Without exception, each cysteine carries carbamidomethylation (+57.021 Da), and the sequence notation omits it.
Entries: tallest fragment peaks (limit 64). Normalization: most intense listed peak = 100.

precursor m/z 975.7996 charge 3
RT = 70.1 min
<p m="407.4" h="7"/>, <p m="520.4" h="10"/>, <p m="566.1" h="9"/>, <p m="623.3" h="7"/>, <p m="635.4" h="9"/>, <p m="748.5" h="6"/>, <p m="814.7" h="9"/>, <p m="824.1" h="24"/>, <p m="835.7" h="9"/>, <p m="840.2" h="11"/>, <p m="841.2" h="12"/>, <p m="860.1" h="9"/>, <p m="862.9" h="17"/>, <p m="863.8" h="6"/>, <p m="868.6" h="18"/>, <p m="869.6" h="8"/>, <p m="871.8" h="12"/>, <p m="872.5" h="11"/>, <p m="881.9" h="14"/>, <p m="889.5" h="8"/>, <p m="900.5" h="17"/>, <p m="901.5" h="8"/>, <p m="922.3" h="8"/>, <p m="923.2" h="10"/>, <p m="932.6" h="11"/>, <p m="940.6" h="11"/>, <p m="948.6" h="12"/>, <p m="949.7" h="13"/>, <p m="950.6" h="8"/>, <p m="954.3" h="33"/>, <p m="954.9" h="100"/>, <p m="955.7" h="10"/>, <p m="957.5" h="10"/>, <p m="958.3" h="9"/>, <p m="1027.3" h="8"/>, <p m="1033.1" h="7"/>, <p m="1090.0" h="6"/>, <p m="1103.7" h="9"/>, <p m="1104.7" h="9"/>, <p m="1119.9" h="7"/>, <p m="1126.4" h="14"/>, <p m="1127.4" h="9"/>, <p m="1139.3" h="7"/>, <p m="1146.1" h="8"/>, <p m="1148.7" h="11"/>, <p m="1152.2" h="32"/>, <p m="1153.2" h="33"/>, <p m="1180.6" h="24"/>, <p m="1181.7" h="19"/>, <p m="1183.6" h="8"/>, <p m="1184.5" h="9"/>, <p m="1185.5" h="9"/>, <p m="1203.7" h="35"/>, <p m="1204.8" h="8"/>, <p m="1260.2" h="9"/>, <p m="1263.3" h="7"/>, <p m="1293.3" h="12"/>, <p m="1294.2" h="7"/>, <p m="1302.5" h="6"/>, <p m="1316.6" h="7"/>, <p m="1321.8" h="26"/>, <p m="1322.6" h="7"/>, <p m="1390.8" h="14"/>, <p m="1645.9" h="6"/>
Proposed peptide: GPEGPQGPP(ox)GHVGPPGPDECEILDIIM(ox)K
Conf.: 0.75
Could also be: other, probability 0.25
Identified fragments:
  407.4 y3
  520.4 y4
  635.4 y5
  748.5 y6
  1645.9 y14
  871.8 y15(2+)
  900.5 y16(2+)
  1103.7 y20(2+)
  1152.2 y21(2+)
  1180.6 y22(2+)
  1293.3 y24(2+)
  1321.8 y25(2+)
  566.1 b6
  623.3 b7
  1027.3 b11
  1126.4 b12
  1183.6 b13
  1033.1 b21(2+)
  1146.1 b23(2+)
  1203.7 b24(2+)
  1260.2 b25(2+)
  1316.6 b26(2+)
  862.9 y24(3+) or y15-H2O(2+)
  1127.4 b12 isotope

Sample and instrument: Species of origin: Rattus norvegicus. The study compares the extracellular matrix proteome of the outer fraction (capsule, subcapsular cells and zona glomerulosa) and the inner fraction (zona fasciculata/reticularis) of the rat adrenal cortex after decellularization. Samples from male and female rats (three pooled samples per sex and fraction, five animals each) were also compared by sex using label-free quantification. Protein digestion was performed with trypsin. Which instrument and fragmentation? LTQ Orbitrap Velos and CID. Fragment tolerance: 0.5 m/z.